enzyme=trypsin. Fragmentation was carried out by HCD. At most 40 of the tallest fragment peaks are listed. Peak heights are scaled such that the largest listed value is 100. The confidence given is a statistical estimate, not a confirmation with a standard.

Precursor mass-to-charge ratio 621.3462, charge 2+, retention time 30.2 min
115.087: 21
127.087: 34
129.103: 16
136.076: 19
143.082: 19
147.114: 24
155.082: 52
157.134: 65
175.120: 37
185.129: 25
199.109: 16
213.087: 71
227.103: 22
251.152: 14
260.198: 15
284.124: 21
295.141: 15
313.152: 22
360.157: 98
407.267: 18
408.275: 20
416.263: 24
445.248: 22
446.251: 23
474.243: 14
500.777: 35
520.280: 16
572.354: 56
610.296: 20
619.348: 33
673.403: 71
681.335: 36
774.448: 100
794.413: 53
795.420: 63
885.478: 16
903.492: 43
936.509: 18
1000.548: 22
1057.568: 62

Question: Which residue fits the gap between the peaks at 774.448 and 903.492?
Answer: The separation is 129.044, consistent with glutamate (E) at residue mass 129.043.

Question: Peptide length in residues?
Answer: Peptide length = 12 residues.

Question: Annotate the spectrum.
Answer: {"127.087": "GP-CO internal", "155.082": "GP internal", "157.134": "a2", "175.120": "y1", "185.129": "b2", "199.109": "PE-CO internal", "227.103": "PE internal", "284.124": "GPE internal", "416.263": "y3", "500.777": "y9^2+", "520.280": "y10-H2O^2+", "572.354": "y5", "673.403": "y6", "774.448": "y7", "885.478": "y8-H2O", "903.492": "y8", "1000.548": "y9", "1057.568": "y10"}

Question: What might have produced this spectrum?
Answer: {"ALGPETTGVIQR": 0.99}

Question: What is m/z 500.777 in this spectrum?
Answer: m/z 500.777 is y9^2+: the last 9 residues (PETTGVIQR), charge 2+.